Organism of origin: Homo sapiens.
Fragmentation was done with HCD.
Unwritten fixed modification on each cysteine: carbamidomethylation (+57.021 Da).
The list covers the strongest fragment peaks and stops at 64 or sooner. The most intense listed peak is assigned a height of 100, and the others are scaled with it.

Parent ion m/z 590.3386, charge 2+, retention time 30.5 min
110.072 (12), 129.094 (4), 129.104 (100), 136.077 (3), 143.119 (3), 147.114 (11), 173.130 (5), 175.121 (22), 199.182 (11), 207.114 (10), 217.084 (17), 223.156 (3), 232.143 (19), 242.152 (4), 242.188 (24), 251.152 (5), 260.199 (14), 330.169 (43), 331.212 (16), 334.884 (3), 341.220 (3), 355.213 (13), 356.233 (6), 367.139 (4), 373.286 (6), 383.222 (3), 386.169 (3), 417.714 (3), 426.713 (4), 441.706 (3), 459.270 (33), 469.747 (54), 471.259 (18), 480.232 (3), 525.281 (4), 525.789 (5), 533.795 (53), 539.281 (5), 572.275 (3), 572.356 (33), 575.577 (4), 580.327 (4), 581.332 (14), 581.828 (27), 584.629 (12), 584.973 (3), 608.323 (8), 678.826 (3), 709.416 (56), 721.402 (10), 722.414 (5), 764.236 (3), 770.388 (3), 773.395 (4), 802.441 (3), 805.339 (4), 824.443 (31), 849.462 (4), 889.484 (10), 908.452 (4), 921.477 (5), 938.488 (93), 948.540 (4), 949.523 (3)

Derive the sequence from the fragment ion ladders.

The precursor has m/z 590.3386 and charge 2+, which gives a neutral mass of 1178.663 Da.

We read the y series from the C-terminus, starting from water plus a proton (19.018):
y1 175.121: +156.103 = R
y2 232.143: +57.022 = G
y3 331.212: +99.069 = V
y4 459.270: +128.058 = Q
y5 572.356: +113.086 = L/I
y6 709.416: +137.060 = H
y7 824.443: +115.027 = D
y8 938.488: +114.045 = N
The last y ion falls 241.18 short of MH+, which corresponds to tentatively K + L/I, order unknown

b ions read from the N-terminal end; the starting point is a proton (1.007):
b2 242.188: +241.181 = tentatively K + L/I, order unknown
b3 356.233: +114.045 = N
b4 471.259: +115.026 = D
b5 608.323: +137.064 = H
b6 721.402: +113.079 = L/I
b7 849.462: +128.060 = Q
b8 948.540: +99.078 = V
Gap between the last b ion and the whole peptide (MH+, less water): 213.12 = tentatively G + R, or N + V, order unknown

Together the steps give (241.181 Da)NDHLQVGR, with each open stretch written as its mass. L stands for leucine or isoleucine, which have the same mass.

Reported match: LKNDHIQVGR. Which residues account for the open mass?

241.181 = LK (calculated 241.179)
The peptide's calculated mass is 1178.652 Da.

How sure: almost certain, 99%
Fragment assignments:
* 110.072 = Imm-H
* 175.121 = y1
* 223.156 = internal HI-CO
* 232.143 = y2
* 242.152 = internal IQ
* 242.188 = b2
* 251.152 = internal HI
* 331.212 = y3
* 341.220 = internal IQV
* 355.213 = y6^2
* 356.233 = b3
* 367.139 = internal NDH
* 459.270 = y4
* 469.747 = y8^2
* 471.259 = b4
* 525.281 = y9-NH3^2
* 533.795 = y9^2
* 572.356 = y5
* 580.327 = a5
* 581.332 = parent-H2O^2
* 581.828 = parent-NH3^2
* 608.323 = b5
* 709.416 = y6
* 721.402 = b6
* 824.443 = y7
* 849.462 = b7
* 938.488 = y8
* 948.540 = b8